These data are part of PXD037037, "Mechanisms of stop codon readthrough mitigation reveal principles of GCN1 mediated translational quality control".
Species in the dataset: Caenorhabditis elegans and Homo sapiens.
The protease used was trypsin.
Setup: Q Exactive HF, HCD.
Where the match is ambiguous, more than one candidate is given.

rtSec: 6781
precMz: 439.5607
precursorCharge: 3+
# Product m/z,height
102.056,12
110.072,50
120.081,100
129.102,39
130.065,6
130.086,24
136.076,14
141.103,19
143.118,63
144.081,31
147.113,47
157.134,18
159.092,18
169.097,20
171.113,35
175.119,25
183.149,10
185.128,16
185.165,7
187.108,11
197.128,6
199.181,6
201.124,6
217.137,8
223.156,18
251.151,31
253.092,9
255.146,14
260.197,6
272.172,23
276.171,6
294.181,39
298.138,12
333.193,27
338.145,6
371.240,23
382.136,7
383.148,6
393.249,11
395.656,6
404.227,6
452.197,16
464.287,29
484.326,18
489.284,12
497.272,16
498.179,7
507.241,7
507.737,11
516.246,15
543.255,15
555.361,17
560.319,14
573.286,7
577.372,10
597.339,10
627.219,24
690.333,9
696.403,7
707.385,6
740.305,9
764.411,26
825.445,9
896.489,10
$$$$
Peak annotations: 147.11 = y1; 294.18 = y2; 393.25 = y3; 197.13 = y3^2; 464.29 = y4; 577.37 = y5; 383.15 = b3; 498.18 = b4; 627.22 = b5; 740.31 = b6; 129.10 = y1-18; 130.09 = y1-17; 276.17 = y2-18; 382.14 = int HDE; 102.06 = imm. E; 110.07 = imm. H; 120.08 = imm. F
Matches: {"NMHDEIIAVFK": "99%"}
Modifications: none
Matched intensity: 37%
Cleavages seen: 8 of 10
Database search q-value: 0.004
Neutral mass: 1315.660 Da
Order not shown by the fragments: N1-H3